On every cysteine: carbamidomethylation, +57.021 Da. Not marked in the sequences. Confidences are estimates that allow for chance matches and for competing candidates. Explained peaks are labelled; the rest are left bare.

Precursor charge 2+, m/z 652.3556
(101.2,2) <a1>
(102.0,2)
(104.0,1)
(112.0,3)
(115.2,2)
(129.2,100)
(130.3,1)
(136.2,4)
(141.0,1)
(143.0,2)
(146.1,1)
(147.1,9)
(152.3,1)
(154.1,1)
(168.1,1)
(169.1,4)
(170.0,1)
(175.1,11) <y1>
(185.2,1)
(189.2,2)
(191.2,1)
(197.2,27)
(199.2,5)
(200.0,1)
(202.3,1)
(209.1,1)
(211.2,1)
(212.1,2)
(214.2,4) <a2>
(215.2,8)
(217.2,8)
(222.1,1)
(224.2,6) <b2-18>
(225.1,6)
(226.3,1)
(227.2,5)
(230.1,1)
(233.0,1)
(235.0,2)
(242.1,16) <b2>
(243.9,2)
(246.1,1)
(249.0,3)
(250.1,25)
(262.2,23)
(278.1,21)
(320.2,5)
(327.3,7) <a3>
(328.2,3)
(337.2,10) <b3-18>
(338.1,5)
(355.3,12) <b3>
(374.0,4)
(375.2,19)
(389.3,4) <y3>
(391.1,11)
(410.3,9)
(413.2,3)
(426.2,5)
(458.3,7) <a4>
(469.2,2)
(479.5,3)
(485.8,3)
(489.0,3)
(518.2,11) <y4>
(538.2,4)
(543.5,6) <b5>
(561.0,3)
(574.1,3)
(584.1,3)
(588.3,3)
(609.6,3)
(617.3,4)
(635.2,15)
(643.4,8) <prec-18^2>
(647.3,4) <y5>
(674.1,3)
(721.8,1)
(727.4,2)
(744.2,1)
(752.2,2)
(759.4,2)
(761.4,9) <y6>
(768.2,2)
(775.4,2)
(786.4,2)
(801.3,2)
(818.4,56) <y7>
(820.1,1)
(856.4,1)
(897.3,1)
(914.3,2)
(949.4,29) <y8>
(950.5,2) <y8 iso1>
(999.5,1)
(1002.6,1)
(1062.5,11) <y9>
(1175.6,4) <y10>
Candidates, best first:
* KILMGNEELTR: firm
PTMs: none
Chemical formula: C55H98N16O18S
Error: +0.1 ppm
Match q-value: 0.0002
Observed mass: 1302.697 Da

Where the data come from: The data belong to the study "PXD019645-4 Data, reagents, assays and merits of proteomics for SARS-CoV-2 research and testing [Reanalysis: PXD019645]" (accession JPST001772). The peptides result from digestion with trypsin. Recorded on Orbitrap Fusion Lumos. MS2 resolution: low (0.5 m/z tolerance).